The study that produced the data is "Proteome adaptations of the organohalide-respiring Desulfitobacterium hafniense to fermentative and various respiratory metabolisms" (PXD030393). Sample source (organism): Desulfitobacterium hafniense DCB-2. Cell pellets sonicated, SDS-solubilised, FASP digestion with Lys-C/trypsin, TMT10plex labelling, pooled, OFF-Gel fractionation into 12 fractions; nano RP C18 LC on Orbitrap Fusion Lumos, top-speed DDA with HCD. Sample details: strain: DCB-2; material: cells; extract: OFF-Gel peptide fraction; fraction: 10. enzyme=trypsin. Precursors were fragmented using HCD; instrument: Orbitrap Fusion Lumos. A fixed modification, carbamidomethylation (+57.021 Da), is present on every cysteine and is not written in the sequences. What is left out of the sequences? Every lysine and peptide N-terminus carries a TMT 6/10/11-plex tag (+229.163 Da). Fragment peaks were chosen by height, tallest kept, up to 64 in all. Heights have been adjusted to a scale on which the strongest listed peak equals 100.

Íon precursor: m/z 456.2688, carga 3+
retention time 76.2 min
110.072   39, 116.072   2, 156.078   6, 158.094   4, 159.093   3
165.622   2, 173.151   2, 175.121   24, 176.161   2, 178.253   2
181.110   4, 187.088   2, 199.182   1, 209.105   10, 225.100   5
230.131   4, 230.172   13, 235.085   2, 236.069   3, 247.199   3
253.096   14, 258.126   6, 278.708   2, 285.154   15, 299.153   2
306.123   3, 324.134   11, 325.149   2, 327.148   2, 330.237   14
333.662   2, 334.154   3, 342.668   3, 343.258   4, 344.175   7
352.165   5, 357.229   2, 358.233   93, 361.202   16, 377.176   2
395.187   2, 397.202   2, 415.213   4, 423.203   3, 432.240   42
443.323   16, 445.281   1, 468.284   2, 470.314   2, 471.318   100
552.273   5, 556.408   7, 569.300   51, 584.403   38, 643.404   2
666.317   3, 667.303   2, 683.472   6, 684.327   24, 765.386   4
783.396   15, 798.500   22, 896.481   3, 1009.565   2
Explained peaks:
y1 175.12
y2 361.20
y3 432.24
y4 569.30
y4^2 285.15
y5 684.33
y5^2 342.67
y6 783.40
y7 896.48
y8 1009.57
b1 358.23
b2 471.32
b3 584.40
b4 683.47
b5 798.50
b6^2 468.28
y1-17 158.09
y2-17 344.18
y3-17 415.21
y4-17 552.27
y5-18 666.32
y5-17 667.30
y5-18^2 333.66
y5-17^2 334.15
y6-18 765.39
a1 330.24
a2 443.32
a3 556.41
int HA-28 181.11
int HA 209.11
int DH-28 225.10
int AW-28 230.13
int DH 253.10
int AW 258.13
int DHA 324.13
int VDH 352.17
int HAW 395.19
int VDHA 423.20
immonium H 110.07
immonium W 159.09
intact tag 230.17
Leading candidate: QLIVDHAWR (99%)
Matched intensity: 92%; Backbone bonds with an ion: 8 of 8; Source protein: Ribonucleoside-diphosphate reductase (Dhaf_0267, B8G0R6); Taxon: Desulfitobacterium hafniense; Stretches of unproven order: none